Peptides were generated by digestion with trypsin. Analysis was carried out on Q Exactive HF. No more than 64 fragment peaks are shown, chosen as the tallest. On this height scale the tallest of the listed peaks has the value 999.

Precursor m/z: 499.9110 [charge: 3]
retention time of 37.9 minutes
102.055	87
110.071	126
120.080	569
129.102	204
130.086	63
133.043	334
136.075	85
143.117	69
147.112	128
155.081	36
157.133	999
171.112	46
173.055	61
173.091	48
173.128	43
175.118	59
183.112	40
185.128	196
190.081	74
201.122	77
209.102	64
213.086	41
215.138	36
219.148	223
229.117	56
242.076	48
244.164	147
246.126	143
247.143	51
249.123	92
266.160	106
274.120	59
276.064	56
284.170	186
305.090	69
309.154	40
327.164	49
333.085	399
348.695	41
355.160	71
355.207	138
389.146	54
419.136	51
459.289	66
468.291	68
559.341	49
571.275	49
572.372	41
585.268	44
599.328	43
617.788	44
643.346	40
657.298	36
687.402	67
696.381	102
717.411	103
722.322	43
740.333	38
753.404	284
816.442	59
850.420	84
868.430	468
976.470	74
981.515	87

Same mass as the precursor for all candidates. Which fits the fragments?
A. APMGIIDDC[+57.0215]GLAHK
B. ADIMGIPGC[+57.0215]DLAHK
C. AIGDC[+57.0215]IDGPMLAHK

AIGDC[+57.0215]IDGPMLAHK, candidate C. How many b and y ions match? 4 for A, 4 for B and 13 for C.

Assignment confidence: confident
Explained peaks: 147.11: y(1), 284.17: y(2), 355.21: y(3), 468.29: y(4), 599.33: y(5), 696.38: y(6), 348.70: y(6)++, 753.40: y(7), 868.43: y(8), 981.52: y(9), 571.28: y(10)++, 657.30: y(12)++, 185.13: b(2), 129.10: y(1)-H2O, 130.09: y(1)-NH3, 266.16: y(2)-H2O, 850.42: y(8)-H2O, 157.13: a(2), 143.12: int(IG-CO), 155.08: int(GP), 171.11: int(IG), 173.06: int(GD), 201.12: int(ID-CO), 209.10: int(AH), 229.12: int(ID), 246.13: int(C[+57.0215]I-CO), 274.12: int(C[+57.0215]I), 276.06: int(DC[+57.0215]), 333.09: int(GDC[+57.0215]), 389.15: int(DC[+57.0215]I), 110.07: Imm-H, 133.04: Imm-C(cam)